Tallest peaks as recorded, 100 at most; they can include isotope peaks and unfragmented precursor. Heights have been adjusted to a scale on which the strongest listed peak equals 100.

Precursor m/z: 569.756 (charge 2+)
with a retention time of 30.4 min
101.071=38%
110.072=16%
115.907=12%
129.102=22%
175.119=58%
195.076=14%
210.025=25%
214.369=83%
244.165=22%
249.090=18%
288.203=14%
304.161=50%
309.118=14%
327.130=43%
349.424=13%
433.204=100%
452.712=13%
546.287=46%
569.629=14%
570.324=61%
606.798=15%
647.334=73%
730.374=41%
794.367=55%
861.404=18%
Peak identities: {"175.119": "y1 +R", "304.161": "y2 +E", "433.204": "y3 +E", "546.287": "y4 +I", "647.334": "y5 +T", "794.367": "y6 +M[Oxidation]", "730.374": "y6-CH4SO", "452.712": "y7-H2O++", "327.130": "b3-H2O", "249.090": "int(M[Oxidation]T)", "101.071": "imm. Q"}
Candidate: ESQM[Oxidation]TIEER
Conf.: 99%
Modified residues: oxidation on M4
Formula: C44H75N13O20S
Monoisotopic mass: 1137.4972 Da
Share of listed intensity explained: 61%
Backbone bonds with an ion: 6 of 8
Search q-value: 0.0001
Protein: Supervillin (Svil, Q8K4L3)
Location: 1135-1143
Organism: Mus musculus
Observed mass: 1137.497 Da

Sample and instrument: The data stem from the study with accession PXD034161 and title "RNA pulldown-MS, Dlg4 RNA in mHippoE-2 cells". Biological source: Mus musculus. Sample conditions: strain: mHippoE-2; material: hippocampal cell line lysate; extract: RNA pulldown, streptavidin-agarose, biotin elution. The proteins underwent trypsin digestion. Instrument | Q Exactive HF.